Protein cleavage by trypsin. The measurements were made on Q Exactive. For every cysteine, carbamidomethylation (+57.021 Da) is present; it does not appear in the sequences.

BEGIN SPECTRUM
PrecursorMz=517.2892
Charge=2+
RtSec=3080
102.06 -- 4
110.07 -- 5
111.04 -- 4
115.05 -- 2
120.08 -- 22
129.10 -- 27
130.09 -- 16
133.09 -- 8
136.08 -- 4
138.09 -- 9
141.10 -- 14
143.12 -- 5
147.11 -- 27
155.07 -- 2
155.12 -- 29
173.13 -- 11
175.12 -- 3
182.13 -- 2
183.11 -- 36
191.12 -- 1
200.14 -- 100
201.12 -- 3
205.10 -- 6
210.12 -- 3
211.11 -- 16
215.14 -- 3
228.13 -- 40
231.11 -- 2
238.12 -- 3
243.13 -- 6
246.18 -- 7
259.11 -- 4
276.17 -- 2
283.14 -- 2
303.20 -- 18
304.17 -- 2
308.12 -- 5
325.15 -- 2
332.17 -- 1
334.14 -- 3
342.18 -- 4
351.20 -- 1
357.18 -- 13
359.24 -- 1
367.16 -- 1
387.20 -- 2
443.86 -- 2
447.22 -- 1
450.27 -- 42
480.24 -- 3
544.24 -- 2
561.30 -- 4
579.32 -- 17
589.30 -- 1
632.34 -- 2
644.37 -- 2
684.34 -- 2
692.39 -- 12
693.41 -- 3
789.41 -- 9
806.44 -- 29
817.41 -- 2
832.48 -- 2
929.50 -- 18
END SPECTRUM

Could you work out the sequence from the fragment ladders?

Precursor record: m/z 517.2892 | charge 2+ | neutral mass 1032.564 Da.

Stepping through the y ions from the C-terminus, beginning from water plus a proton (19.018):
y1 147.11: +128.09 = K
y2 246.18: +99.07 = V
y3 303.20: +57.02 = G
y4 450.27: +147.07 = F
y5 579.32: +129.05 = E
y6 692.39: +113.07 = L/I
y7 806.44: +114.05 = N
Last y ion to MH+: 227.13 = a gap (could be A + R, or L/I + N, or Q + V, in either order)

Take a proton (1.007) as the start and read the b series from the N-terminus:
b2 228.13: +227.12 = a gap (could be A + R, or L/I + N, or Q + V, in either order)
b3 342.18: +114.05 = N

Result: <227.12>NLEFGVK, incomplete where a mass is shown. Read L as L or I.

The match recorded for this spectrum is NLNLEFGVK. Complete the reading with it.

227.12 Da is NL, whose residues add up to 227.127.
Its calculated mass is 1032.560 Da, and the precursor gives 1032.564.

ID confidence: near certain
Peak assignments: 102.06 [imm. E]; 120.08 [imm. F]; 129.10 [y_1-H2O]; 130.09 [y_1-NH3]; 147.11 [y_1]; 200.14 [a_2]; 205.10 [int FG]; 210.12 [b_2-H2O]; 211.11 [b_2-NH3]; 215.14 [int LE-CO]; 228.13 [b_2]; 243.13 [int LE]; 246.18 [y_2]; 303.20 [y_3]; 304.17 [int FGV]; 325.15 [b_3-NH3]; 334.14 [int EFG]; 342.18 [b_3]; 357.18 [int NLE]; 447.22 [int LEFG]; 450.27 [y_4]; 561.30 [y_5-H2O]; 579.32 [y_5]; 692.39 [y_6]; 789.41 [y_7-NH3]; 806.44 [y_7]